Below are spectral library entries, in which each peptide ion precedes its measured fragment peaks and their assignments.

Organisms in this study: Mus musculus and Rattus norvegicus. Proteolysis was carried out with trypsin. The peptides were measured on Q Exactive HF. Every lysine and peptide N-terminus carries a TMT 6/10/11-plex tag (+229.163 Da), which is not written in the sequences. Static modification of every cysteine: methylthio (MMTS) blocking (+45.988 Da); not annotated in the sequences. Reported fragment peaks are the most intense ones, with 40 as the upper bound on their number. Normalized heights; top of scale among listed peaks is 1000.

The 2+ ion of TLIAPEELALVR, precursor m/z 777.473
[1399.822, 274]
[1398.825, 268]
[1396.817, 298]
[1395.818, 133]
[1324.776, 148]
[1223.730, 224] y11
[1167.677, 135] b9
[1110.648, 315] y10
[997.563, 513] y9
[983.557, 242] b7
[926.526, 556] y8
[768.466, 225] prec-H2O²⁺
[755.460, 157]
[700.432, 114] y6
[628.419, 778] b4
[571.389, 133] y5
[557.382, 700] b3
[540.263, 103] internal-PEELA
[529.388, 137] a3
[512.268, 140]
[469.225, 170] internal-PEEL
[444.299, 828] b2
[427.180, 127] internal-APEE
[426.289, 106] b2-H2O
[416.304, 250] a2
[356.142, 686] internal-PEE
[331.215, 1000] b1
[313.205, 128]
[303.221, 404] a1
[287.190, 234]
[230.168, 905] intact tag
[227.101, 625] internal-PE
[215.138, 164]
[199.106, 229] internal-PE-CO
[188.158, 119]
[185.127, 143] internal-IA
[176.158, 117]
[175.118, 577] y1
[173.148, 123]
[158.091, 117] y1-NH3
Est. probability: 0.99

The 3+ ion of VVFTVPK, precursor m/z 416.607
[676.420, 290] b4
[658.408, 471] b4-H2O
[630.413, 45]
[605.331, 258]
[575.372, 227] b3
[545.324, 50]
[492.247, 273]
[473.326, 1000] y2
[464.254, 55]
[428.304, 408] b2
[400.309, 65] a2
[379.164, 176]
[376.273, 506] y1
[351.170, 128]
[329.236, 444] b1
[325.194, 169]
[307.184, 38]
[301.242, 302] a1
[243.164, 940]
[237.177, 41]
[237.167, 278] y2²⁺
[230.169, 792] intact tag
[224.163, 171]
[212.102, 65]
[207.137, 43]
[175.118, 57]
[173.148, 36]
[151.075, 28]
[120.080, 323] imm F
[119.085, 23]
Est. probability: 0.99